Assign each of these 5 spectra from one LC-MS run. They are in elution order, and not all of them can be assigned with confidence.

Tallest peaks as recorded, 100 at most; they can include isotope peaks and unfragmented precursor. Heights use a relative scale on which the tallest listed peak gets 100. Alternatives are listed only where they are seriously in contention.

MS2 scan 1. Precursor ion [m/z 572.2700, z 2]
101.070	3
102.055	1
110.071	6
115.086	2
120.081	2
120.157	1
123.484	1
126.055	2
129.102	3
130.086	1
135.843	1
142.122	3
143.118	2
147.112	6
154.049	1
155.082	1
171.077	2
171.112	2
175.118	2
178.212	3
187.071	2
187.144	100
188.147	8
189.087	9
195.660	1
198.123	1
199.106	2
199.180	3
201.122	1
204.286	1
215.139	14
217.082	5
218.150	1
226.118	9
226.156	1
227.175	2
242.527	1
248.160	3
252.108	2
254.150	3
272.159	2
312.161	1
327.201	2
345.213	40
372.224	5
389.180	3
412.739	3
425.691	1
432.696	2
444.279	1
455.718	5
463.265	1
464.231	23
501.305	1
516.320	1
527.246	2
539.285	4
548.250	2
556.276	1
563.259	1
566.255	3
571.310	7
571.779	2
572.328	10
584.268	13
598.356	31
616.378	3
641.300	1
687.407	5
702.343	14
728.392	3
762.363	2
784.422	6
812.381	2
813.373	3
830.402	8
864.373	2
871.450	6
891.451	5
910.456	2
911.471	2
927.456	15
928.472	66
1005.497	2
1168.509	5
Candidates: {"SEPQYFSSAK": "probable"}
Fragment annotation: 101.070: immonium Q, 102.055: immonium E, 120.081: immonium F, 129.102: y(1)-H2O, 130.086: y(1)-NH3, 147.112: y(1), 189.087: a(2), 201.122: y(2)-NH3, 217.082: b(2), 218.150: y(2), 455.718: y(8)-NH3 2+, 464.231: y(8) 2+, 539.285: y(5), 563.259: p-H2O 2+, 702.343: y(6), 813.373: y(7)-NH3, 830.402: y(7), 927.456: y(8)

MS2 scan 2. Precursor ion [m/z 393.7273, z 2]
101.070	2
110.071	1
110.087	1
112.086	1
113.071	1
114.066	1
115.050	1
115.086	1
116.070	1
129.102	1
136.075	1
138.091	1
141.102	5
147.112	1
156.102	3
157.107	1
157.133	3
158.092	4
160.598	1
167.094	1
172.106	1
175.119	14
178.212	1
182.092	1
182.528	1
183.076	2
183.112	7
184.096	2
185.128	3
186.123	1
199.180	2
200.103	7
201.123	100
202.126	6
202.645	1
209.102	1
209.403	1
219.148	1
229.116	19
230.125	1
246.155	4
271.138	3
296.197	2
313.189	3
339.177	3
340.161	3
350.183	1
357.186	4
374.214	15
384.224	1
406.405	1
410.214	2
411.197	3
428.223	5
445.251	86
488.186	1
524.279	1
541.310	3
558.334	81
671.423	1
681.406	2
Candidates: {"DLLAQAR": "favoured", "DLIAQAR": "outside chance"}
These differ only by I and L, which have the same mass.
Fragment annotation for the leading candidate: 101.070: immonium Q, 112.086: immonium R-NH3, 157.107: y(1)-H2O, 157.133: int LA-CO, 158.092: y(1)-NH3, 172.106: int AQ-CO, 175.119: y(1), 185.128: int LA, 200.103: int AQ, 201.123: a(2), 202.126: a(2) isotope, 229.116: b(2), 246.155: y(2), 271.138: int AQA, 313.189: int LAQ, 357.186: y(3)-NH3, 374.214: y(3), 384.224: int LAQA, 428.223: y(4)-NH3, 445.251: y(4), 541.310: y(5)-NH3, 558.334: y(5), 671.423: y(6)

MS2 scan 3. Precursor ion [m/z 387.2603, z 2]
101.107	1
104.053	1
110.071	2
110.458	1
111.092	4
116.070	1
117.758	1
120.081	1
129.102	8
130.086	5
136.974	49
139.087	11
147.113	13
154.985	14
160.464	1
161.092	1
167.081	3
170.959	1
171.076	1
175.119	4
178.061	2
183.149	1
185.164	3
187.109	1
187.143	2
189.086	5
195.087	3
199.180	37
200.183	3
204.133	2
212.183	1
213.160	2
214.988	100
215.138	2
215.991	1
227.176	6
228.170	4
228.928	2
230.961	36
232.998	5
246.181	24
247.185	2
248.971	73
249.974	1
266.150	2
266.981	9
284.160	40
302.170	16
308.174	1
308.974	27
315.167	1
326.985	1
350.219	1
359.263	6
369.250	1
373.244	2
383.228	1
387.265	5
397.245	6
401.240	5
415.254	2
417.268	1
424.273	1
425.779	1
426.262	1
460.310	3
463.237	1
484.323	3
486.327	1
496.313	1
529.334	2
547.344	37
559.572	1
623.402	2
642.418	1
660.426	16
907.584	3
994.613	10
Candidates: {"ILSTLVK": "outside chance", "IISTIVK": "outside chance", "LLSTLVK": "outside chance", "LISTLVK": "outside chance"}
These differ only by I and L, which have the same mass.
Fragment annotation for the leading candidate: 101.107: immonium K, 129.102: y(1)-H2O, 130.086: y(1)-NH3, 147.113: y(1), 199.180: a(2), 200.183: a(2) isotope, 227.176: b(2), 228.170: y(2)-H2O, 246.181: y(2), 247.185: y(2) isotope, 284.160: int LST-H2O, 302.170: int LST, 359.263: y(3), 397.245: b(4)-H2O, 401.240: int STLV, 415.254: b(4), 460.310: y(4), 529.334: y(5)-H2O, 547.344: y(5), 642.418: y(6)-H2O, 660.426: y(6)

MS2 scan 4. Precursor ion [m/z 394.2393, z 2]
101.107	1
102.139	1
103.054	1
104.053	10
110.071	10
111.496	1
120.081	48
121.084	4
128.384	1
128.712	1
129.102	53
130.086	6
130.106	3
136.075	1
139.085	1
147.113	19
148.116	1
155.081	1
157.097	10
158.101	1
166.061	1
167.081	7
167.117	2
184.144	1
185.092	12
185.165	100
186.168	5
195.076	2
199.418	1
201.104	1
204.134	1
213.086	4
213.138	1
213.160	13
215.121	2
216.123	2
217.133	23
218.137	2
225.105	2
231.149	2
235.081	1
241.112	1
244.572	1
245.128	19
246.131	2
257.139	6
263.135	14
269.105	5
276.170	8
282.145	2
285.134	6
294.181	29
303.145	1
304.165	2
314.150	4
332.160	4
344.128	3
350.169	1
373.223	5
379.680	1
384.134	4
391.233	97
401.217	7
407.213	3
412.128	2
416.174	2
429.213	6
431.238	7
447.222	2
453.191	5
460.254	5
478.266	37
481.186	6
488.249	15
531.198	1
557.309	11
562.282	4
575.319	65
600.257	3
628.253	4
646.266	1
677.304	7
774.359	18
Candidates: {"VIPSPFK": "probable"}
Fragment annotation: 101.107: immonium K, 120.081: immonium F, 121.084: immonium F isotope, 129.102: y(1)-H2O, 130.086: y(1)-NH3, 130.106: y(1)-H2O isotope, 147.113: y(1), 148.116: y(1) isotope, 157.097: int PS-CO, 158.101: int PS-CO isotope, 167.081: int PS-H2O, 185.092: int PS, 185.165: a(2), 186.168: a(2) isotope, 213.160: b(2), 217.133: int PF-CO, 218.137: int PF-CO isotope, 245.128: int PF, 246.131: int PF isotope, 276.170: y(2)-H2O, 282.145: int PSP, 294.181: y(2), 314.150: int SPF-H2O, 332.160: int SPF, 373.223: y(3)-H2O, 391.233: y(3), 429.213: int PSPF, 460.254: y(4)-H2O, 478.266: y(4), 557.309: y(5)-H2O, 575.319: y(5)

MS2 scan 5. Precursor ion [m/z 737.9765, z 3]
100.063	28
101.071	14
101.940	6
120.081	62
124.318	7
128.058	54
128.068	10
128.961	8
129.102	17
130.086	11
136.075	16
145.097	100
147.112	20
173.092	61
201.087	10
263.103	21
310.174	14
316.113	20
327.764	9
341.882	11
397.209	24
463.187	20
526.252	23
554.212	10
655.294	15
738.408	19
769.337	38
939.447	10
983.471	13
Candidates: no confident match

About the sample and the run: Cell lysate digested and fractionated offline (about 48 fractions); fractions analysed by LC-MS/MS on an Orbitrap Fusion Lumos, processed with MaxQuant. Peptides were produced with trypsin as the protease. MS used: Orbitrap Fusion Lumos.